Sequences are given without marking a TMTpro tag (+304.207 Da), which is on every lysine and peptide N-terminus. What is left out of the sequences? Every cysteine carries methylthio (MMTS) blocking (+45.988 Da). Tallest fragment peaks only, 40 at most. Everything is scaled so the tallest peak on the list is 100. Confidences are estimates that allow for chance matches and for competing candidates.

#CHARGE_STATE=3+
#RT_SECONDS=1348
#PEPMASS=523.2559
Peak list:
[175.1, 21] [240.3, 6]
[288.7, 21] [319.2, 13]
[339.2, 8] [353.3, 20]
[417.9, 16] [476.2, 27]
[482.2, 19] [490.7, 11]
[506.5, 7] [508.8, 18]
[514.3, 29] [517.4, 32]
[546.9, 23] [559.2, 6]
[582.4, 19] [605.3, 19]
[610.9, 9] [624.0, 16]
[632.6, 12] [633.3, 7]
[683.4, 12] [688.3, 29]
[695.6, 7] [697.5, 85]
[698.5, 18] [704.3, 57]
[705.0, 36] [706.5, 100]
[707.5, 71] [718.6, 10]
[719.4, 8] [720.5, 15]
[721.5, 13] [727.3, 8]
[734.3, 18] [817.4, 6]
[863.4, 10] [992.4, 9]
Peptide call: RDEEEEATER [very high, 99%]
Modifications: only the fixed ones; Molecular formula: C56[13C]7H103N17[15N]2O27; Monoisotopic mass: 1566.7446 Da; Precursor mass error: +0.8 ppm; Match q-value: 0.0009; Protein match: Capping protein-inhibiting regulator of actin dynamics (CRACD, Q6ZU35); Residues: 1029-1038; Taxon: Homo sapiens; Precursor neutral mass: 1566.746 Da; Residues the ladder does not order: R1-D2
Identified fragments:
| m/z | ion |
|---|---|
| 175.1 | y_1 |
| 476.2 | y_4 |
| 605.3 | y_5 |
| 734.3 | y_6 |
| 863.4 | y_7 |
| 992.4 | y_8 |
| 288.7 | b_2++ |
| 353.3 | b_3++ |
| 417.9 | b_4++ |
| 482.2 | b_5++ |
| 546.9 | b_6++ |
| 582.4 | b_7++ |
| 632.6 | b_8++ |
| 697.5 | b_9++ |
| 559.2 | b_2-NH3 |
| 817.4 | b_4-NH3 |
| 624.0 | b_8-H2O++ |
| 688.3 | b_3-NH3 or b_9-H2O++ |
| 517.4 | prec-H2O+++ |

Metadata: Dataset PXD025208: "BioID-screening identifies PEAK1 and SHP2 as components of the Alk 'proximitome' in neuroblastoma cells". Sample species: Homo sapiens. Sample conditions: strain: neuroblastoma cell line expressing inducible ALK-BirA*; material: cells; extract: streptavidin pull-down of biotinylated proteins. Peptides were generated by digestion with trypsin. Spectra were acquired by CID fragmentation; the instrument was Orbitrap Fusion Lumos. The fragment scans are low resolution (about ±0.5 m/z).